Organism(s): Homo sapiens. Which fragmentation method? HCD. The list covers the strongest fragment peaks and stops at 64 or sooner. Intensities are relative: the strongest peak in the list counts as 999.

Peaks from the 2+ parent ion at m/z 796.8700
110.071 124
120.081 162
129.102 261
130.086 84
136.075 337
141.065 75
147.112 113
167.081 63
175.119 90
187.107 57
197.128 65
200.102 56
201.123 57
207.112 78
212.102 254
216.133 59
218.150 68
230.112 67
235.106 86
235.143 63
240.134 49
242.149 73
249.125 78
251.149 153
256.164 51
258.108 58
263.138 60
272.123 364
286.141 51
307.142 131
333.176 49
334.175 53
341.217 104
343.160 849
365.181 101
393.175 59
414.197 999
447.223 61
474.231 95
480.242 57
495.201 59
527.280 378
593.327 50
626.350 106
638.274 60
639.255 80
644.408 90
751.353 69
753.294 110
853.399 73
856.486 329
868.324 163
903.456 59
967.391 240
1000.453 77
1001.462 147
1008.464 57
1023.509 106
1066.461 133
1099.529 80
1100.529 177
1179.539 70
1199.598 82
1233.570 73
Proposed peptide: (carb)-DIAALVVDNGSGMC(cam)K (prob. 99%)
Chemical formula: C64H109N19O24S2
Calculated mass: 1591.7334 Da
Precursor mass error: -5.0 ppm
Bonds covered: 11 of 14
Organism: Homo sapiens
Precursor neutral mass: 1591.725 Da
Residues whose order the peaks leave open: D1-I2, G10-S11, G12-M13
Peak labels:
129.102: y1-H2O
130.086: y1-NH3
147.112: y1
256.164: internal IAA
272.123: b2
307.142: y2
343.160: b3
414.197: b4
495.201: y4
527.280: b5
626.350: b6
639.255: y6
753.294: y7
868.324: y8
967.391: y9
1066.461: y10
1179.539: y11